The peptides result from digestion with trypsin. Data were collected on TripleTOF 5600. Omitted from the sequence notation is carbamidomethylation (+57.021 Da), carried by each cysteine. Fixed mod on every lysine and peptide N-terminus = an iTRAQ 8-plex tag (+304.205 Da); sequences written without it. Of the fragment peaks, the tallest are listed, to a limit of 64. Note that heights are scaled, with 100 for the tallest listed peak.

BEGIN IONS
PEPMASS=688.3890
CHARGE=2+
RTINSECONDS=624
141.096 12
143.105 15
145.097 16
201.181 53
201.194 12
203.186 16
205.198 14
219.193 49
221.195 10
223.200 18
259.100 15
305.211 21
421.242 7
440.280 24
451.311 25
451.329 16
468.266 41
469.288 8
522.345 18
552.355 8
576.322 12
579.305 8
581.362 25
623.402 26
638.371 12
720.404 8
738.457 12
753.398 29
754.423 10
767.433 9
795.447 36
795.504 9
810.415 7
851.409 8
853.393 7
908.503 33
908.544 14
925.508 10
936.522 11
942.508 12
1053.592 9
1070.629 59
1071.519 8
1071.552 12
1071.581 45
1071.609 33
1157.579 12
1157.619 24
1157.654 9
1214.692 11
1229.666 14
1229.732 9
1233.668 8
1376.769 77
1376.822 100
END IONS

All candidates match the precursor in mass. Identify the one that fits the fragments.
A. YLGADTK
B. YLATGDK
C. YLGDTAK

C; YLGDTAK.

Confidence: 98%
Peak assignments: 305.211 whole tag | 440.280 a1+ | 451.311 y1+ | 522.345 y2+ | 581.362 b2+ | 623.402 y3+ | 638.371 b3+ | 753.398 b4+ | 795.447 y5+ | 908.544 y6+ | 925.508 b6+